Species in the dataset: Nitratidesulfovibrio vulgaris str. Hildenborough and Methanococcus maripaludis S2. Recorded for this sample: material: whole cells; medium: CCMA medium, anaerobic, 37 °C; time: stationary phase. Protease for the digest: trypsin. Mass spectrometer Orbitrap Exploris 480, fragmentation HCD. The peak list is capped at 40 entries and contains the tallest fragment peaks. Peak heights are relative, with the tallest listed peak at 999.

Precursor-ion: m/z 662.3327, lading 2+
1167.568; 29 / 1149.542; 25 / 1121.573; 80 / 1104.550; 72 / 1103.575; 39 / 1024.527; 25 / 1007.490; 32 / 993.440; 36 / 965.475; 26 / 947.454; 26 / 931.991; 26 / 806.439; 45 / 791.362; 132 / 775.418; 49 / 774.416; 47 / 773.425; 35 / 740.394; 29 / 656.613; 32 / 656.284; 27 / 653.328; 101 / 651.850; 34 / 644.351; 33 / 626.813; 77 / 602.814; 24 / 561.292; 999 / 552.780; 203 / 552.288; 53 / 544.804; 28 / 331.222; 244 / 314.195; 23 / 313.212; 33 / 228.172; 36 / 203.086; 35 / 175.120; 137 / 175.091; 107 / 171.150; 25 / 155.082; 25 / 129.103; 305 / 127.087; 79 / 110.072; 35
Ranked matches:
  AMPGSSYALDRR: probable
Mods: none
Elemental formula: C55H90N18O18S
Theoretical neutral mass: 1322.6401 Da
Share of listed intensity explained: 71%
From protein: diguanylate cyclase (DVU_2067, Q72AD0)
Protein's organism: Nitratidesulfovibrio vulgaris
Measured neutral mass: 1322.651 Da
Peak identities:
1167.568; 29 (?) / 1149.542; 25 (b11) / 1121.573; 80 (y10) / 1104.550; 72 (y10-NH3) / 1103.575; 39 (?) / 1024.527; 25 (y9) / 1007.490; 32 (y9-NH3) / 993.440; 36 (b10) / 965.475; 26 (?) / 947.454; 26 (?) / 931.991; 26 (?) / 806.439; 45 (?) / 791.362; 132 (?) / 775.418; 49 (y6-H2O) / 774.416; 47 (?) / 773.425; 35 (?) / 740.394; 29 (?) / 656.613; 32 (?) / 656.284; 27 (?) / 653.328; 101 (p-H2O^2) / 651.850; 34 (?) / 644.351; 33 (?) / 626.813; 77 (y11^2) / 602.814; 24 (?) / 561.292; 999 (y10^2) / 552.780; 203 (y10-NH3^2) / 552.288; 53 (y10-H2O^2) / 544.804; 28 (?) / 331.222; 244 (y2) / 314.195; 23 (y2-NH3) / 313.212; 33 (y2-H2O) / 228.172; 36 (?) / 203.086; 35 (b2) / 175.120; 137 (y1) / 175.091; 107 (a2) / 171.150; 25 (?) / 155.082; 25 (internal-PG) / 129.103; 305 (?) / 127.087; 79 (internal-PG-CO) / 110.072; 35 (?)